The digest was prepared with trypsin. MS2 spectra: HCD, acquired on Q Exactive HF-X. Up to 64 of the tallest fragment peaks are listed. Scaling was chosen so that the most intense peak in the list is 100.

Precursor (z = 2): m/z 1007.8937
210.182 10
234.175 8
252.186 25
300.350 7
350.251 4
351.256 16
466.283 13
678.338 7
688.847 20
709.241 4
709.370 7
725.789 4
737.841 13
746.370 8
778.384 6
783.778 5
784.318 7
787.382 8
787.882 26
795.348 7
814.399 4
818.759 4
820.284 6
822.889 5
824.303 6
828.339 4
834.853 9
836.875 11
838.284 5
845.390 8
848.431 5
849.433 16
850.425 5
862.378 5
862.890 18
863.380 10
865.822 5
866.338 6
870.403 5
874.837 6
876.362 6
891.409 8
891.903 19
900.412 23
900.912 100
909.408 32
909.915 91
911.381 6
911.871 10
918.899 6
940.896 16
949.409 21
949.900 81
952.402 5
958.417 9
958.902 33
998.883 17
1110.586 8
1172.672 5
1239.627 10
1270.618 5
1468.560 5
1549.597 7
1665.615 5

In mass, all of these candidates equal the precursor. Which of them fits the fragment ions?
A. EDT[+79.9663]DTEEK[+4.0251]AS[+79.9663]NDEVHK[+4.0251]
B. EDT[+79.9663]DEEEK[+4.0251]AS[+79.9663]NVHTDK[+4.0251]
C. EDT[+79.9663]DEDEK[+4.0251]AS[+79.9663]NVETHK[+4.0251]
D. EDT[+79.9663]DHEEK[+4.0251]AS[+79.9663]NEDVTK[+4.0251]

Choice D, EDT[+79.9663]DHEEK[+4.0251]AS[+79.9663]NEDVTK[+4.0251]. The b and y ion matches total 2 for A, 2 for B, 2 for C and 7 for D.

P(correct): 99%
Fragment matches:
* 234.175 = y2-H2O
* 252.186 = y2
* 351.256 = y3
* 466.283 = y4
* 688.847 = y12-H3PO4²⁺
* 709.241 = b6-H3PO4
* 709.370 = y6
* 737.841 = y12²⁺
* 746.370 = y13-H3PO4²⁺
* 778.384 = y7-H3PO4
* 783.778 = b13-H3PO4²⁺
* 795.348 = y13²⁺
* 836.875 = y14-H3PO4²⁺
* 838.284 = b7-H3PO4
* 849.433 = y8-H3PO4
* 876.362 = y7
* 958.902 = p-H3PO4²⁺
* 998.883 = p-H2O²⁺
* 1110.586 = y10-H3PO4
* 1239.627 = y11-H3PO4
* 1665.615 = b14-H3PO4